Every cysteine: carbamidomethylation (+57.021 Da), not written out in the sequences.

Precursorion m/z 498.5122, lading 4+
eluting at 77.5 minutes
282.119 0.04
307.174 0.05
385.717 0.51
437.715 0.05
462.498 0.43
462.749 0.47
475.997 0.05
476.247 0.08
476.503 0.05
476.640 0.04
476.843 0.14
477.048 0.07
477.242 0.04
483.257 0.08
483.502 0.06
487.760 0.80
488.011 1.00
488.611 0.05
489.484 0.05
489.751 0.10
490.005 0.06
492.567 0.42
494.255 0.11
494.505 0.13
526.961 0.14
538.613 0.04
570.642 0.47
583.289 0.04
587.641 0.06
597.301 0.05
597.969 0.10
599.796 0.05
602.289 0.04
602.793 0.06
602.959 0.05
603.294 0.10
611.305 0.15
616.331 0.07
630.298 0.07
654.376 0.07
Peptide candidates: not identified
Measured neutral mass: 1990.020 Da

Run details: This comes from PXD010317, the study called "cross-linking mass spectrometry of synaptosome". Taxon: Mus musculus. Sample details: run type: fraction series; strain: C57BL/6; material: hippocampus; extract: synaptosome fraction; treatment: DSSO cross-linking; fraction: SCX fraction 19. The peptides result from digestion with trypsin. MS2 spectra: CID, acquired on LTQ Orbitrap Elite.